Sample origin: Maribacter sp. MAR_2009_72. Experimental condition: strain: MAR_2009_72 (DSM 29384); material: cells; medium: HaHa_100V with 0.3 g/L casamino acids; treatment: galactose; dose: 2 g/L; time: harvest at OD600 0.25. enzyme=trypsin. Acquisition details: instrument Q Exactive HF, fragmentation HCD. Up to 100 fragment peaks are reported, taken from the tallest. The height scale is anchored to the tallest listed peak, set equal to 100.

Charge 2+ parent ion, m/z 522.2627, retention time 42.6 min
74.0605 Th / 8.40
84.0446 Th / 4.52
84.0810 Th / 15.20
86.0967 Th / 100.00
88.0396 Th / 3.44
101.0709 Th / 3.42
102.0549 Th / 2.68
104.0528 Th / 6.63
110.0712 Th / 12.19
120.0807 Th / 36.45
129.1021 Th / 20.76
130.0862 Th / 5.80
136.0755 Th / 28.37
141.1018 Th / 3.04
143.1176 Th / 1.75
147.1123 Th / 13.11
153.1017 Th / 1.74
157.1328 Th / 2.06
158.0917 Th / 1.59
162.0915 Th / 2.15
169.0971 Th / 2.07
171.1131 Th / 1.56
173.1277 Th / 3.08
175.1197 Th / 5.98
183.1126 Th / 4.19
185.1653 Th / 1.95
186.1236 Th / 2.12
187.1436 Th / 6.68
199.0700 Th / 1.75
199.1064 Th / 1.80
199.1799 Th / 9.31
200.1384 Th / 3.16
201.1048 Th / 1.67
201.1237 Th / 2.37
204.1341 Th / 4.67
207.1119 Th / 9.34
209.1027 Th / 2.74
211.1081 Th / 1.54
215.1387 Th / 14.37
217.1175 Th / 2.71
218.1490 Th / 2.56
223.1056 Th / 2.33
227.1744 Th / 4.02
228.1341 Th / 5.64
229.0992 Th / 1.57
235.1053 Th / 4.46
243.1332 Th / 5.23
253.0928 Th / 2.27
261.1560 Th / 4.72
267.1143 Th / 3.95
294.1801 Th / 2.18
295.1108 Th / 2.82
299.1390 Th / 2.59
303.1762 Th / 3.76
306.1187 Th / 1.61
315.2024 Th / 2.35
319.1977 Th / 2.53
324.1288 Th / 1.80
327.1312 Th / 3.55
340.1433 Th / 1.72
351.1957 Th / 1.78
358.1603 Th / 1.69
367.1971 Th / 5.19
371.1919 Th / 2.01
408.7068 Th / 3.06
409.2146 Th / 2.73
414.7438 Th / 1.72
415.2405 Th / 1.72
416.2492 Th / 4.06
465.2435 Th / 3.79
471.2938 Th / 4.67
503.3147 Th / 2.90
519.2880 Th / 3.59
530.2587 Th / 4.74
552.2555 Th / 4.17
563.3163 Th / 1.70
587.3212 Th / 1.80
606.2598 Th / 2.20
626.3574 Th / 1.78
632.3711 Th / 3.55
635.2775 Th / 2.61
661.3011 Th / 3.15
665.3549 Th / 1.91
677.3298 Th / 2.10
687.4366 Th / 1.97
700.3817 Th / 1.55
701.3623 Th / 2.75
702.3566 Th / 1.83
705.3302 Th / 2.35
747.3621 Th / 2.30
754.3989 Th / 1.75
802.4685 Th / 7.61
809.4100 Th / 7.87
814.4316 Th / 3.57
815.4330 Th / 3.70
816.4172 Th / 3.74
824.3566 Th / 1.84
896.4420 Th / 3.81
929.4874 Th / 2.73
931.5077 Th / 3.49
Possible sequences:
1. FSGSLDVYR (confidence 55%)
2. another sequence or form (confidence 45%)
Neutral mass: 1042.511 Da
Labelled peaks: imm(L/I) 86.0967, imm(D) 88.0396, imm(F) 120.0807, imm(Y) 136.0755, y1-NH3 158.0917, y1 175.1197, a2 207.1119, b2 235.1053, y5 665.3549, y7 809.4100, y8 896.4420